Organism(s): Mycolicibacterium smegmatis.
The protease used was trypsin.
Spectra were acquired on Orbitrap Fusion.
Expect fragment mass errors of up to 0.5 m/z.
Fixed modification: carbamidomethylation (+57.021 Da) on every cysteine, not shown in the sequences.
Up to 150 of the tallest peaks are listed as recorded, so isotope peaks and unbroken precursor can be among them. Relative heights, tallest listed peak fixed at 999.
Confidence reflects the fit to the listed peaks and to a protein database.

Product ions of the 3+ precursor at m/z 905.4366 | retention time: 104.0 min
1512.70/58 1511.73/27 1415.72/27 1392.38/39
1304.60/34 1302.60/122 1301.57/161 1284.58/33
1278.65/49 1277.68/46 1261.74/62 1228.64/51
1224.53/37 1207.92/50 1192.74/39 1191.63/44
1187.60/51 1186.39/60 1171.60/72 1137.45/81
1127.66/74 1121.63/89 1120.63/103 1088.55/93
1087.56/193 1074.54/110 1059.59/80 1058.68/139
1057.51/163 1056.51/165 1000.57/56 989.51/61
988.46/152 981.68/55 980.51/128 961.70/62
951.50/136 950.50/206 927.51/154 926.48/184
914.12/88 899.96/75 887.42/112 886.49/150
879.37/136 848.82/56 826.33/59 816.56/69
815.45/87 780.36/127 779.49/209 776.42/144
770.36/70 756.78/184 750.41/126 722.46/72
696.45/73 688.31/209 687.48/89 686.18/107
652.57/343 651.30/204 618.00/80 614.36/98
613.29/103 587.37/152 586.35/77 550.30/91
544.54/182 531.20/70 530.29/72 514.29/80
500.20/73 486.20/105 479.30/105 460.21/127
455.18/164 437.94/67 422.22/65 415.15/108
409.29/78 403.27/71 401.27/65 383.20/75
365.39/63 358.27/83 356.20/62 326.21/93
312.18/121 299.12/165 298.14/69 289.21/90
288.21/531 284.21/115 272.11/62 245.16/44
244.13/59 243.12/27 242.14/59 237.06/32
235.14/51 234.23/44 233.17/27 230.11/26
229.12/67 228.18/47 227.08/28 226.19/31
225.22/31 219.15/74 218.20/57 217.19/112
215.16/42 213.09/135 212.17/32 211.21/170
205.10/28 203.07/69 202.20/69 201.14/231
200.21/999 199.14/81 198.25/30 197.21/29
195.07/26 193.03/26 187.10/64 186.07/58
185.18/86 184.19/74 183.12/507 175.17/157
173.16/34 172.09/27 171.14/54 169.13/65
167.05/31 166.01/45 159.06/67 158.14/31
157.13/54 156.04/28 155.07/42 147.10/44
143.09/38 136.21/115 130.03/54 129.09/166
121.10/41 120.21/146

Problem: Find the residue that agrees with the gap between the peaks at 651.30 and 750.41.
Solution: It works out to 99.11, which fits valine (V) (residue mass 99.07).

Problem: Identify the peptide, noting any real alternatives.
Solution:
  FGATHVYPDVFSAMAGIAEVTAGGM(+15.99)AK, 0.99

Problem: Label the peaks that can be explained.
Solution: 147.10 y1+, 183.12 y3++, 422.22 y4+, 479.30 y5+, 550.30 y6+, 651.30 y7+, 326.21 y7++, 750.41 y8+, 879.37 y9+, 950.50 y10+, 1120.63 y12+, 1191.63 y13+, 205.10 b2+, 514.29 b5+, 613.29 b6+, 776.42 b7+, 988.46 b9+, 1087.56 b10+, 544.54 b10++, 129.09 y1-H2O+, 200.21 y2-H2O+, 187.10 b2-H2O+, 652.57 b12-H2O++ or y14-H2O++, 120.21 immonium F, 136.21 immonium Y, 951.50 y10+ M+1, 989.51 b9+ M+1, 1088.55 b10+ M+1, 1121.63 y12+ M+1, 1192.74 y13+ M+1

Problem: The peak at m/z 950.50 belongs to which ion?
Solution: Assignment for m/z 950.50: y10+, i.e. the last 10 residues (AEVTAGGMAK), charge 1+.

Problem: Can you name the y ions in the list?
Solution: y1, y3, y4, y5, y6, y7, y8, y9, y10, y12 and y13.

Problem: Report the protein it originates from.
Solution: alcohol dehydrogenase (MSMEG_5866, A0R4K5), residues 230 to 256.

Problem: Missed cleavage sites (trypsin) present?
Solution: No site was missed.